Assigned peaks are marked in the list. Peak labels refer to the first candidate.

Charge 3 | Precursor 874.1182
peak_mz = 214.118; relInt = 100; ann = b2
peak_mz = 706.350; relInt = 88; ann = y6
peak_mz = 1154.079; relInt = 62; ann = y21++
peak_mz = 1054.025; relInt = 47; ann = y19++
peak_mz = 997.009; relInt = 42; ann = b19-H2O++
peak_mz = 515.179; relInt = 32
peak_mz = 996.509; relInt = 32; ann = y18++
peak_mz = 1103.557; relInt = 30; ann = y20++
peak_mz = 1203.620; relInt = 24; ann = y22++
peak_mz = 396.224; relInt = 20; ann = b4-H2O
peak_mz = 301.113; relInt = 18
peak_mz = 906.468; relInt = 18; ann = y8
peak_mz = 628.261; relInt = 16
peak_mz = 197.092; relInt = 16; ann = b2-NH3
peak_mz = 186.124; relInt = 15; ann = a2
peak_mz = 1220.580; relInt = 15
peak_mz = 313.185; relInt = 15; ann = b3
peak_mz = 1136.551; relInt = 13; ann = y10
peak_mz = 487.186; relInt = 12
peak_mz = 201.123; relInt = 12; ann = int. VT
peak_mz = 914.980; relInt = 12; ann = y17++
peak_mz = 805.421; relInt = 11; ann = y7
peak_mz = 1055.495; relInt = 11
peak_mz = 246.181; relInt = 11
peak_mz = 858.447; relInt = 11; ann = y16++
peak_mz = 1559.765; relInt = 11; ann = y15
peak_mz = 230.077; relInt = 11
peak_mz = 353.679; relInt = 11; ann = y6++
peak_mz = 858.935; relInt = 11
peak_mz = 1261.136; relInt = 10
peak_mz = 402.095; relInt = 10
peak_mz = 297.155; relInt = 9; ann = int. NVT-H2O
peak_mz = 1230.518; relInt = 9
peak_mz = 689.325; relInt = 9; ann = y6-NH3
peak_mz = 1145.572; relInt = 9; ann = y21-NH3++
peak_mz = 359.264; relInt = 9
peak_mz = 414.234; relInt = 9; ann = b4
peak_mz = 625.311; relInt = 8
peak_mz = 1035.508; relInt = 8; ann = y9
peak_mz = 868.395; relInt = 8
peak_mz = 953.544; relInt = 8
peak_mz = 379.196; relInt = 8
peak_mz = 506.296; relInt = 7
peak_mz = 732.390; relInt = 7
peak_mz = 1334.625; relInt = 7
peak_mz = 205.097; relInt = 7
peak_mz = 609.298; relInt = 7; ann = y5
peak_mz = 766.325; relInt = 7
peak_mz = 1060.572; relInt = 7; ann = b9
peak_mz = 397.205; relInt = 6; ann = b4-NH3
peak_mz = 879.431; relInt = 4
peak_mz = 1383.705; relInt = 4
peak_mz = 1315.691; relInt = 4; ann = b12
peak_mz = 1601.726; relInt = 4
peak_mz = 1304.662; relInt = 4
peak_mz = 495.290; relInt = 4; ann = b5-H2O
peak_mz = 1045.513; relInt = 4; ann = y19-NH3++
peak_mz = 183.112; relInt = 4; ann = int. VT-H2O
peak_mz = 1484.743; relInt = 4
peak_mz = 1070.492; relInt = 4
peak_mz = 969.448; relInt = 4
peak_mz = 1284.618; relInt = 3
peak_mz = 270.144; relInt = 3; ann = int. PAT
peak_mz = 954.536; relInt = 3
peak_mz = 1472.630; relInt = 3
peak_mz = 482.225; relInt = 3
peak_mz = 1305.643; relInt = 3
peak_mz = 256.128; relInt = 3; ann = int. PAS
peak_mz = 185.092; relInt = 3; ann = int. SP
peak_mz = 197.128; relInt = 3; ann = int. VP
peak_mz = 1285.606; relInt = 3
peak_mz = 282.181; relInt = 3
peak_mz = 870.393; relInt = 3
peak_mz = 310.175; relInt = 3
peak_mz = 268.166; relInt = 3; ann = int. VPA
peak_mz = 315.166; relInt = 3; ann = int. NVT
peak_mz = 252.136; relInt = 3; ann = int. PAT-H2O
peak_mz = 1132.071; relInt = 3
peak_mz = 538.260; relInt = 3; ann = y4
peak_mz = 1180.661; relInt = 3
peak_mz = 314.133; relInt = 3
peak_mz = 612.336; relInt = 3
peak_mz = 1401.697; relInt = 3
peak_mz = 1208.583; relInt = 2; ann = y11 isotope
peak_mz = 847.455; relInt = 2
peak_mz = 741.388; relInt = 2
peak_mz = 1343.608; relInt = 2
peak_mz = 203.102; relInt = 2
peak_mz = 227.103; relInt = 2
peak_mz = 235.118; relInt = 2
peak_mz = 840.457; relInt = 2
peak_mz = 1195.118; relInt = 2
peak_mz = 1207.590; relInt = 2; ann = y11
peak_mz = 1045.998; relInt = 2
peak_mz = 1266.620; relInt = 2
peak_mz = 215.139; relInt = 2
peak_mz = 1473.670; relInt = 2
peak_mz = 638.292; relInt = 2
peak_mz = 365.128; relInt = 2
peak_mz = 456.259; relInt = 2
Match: VNVTVDYIRPASPATETVPAFSER isolated at M+1
Confidence in the match: fairly confident, 90%
Runners-up: n/a
Modified residues: none
Intensity explained: 67%
Backbone bonds with an ion: 17 of 23
Source protein: Staphylococcal nuclease domain-containing protein 1 (SND1, Q7KZF4)
Protein positions: 415-438
Order not shown by the fragments: V1-N2, P10-S12, F21-R24

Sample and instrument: The sample was prepared from Homo sapiens. The sample: clinical group: rheumatoid arthritis; material: CD56+ NK cells; treatment: tocilizumab; time: 4 months; method: LC-MS/MS Q Exactive. The enzyme used for digestion was trypsin. Ions fragmented via HCD.